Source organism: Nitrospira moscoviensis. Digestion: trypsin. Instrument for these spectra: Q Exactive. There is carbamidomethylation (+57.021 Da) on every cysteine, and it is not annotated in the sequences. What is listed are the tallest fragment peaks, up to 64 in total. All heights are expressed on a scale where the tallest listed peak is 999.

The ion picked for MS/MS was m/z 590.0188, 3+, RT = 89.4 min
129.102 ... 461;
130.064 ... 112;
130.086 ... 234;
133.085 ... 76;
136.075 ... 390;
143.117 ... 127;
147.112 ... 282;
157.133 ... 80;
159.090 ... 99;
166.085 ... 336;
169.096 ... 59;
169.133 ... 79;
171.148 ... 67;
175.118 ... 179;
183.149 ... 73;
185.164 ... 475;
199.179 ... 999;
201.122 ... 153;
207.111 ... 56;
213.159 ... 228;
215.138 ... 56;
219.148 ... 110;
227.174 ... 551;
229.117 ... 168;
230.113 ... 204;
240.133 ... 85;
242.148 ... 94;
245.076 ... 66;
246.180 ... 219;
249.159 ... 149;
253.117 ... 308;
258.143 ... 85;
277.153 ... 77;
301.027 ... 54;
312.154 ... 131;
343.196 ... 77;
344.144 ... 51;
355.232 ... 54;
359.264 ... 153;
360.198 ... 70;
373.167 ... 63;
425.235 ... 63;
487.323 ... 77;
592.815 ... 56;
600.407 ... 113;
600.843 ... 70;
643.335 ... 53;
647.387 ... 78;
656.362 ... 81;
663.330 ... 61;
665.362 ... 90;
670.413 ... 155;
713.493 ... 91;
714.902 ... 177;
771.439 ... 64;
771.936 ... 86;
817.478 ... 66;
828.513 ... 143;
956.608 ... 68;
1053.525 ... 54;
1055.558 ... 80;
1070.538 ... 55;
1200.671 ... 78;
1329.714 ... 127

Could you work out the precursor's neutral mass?
1767.035 Da, where the mass equals 3 times (m/z − 1.00728).

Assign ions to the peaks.
y1 +K: 147.112
y2 +V: 246.180
y3 +L: 359.264
y4 +Q: 487.323
y5 +L: 600.407
y6 +I: 713.493
y7 +D: 828.513
y8 +K: 956.608
y10 +DE: 1200.671
y10++: 600.843
y11 +E: 1329.714
y11++: 665.362
y12++ +V: 714.902
y13++ +I: 771.439
b2 +IL: 227.174
b9: 1055.558
y1-H2O: 129.102
y1-NH3: 130.086
y11-H2O++: 656.362
a2: 199.179
int(VED): 344.144
int(ILQ): 355.232
y13++ iso1: 771.936

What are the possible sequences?
ILIVEDEKDILQLVK
Confidence: firm, 99%

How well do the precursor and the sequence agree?
Calculated m/z 590.0204 implies an error of -2.7 ppm.